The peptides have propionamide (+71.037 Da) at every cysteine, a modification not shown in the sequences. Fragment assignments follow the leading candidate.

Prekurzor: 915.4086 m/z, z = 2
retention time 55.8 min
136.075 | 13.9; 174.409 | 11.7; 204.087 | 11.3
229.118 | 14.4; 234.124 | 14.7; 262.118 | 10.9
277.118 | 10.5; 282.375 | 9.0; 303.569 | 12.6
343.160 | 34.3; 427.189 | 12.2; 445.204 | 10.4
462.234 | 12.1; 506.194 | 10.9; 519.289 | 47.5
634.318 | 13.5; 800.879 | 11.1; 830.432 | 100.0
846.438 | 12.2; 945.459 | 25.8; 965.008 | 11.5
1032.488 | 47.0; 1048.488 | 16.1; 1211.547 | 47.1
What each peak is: no assignments
Sequence: unassigned

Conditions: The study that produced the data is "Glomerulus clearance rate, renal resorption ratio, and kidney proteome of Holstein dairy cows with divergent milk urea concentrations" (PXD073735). The sample was sourced from Bos taurus. The sample: strain: German Holstein; material: kidney cortex and medulla; medium: total mixed ration, 15% crude protein. Proteolysis was carried out with trypsin. MS/MS acquired on Q Exactive HF.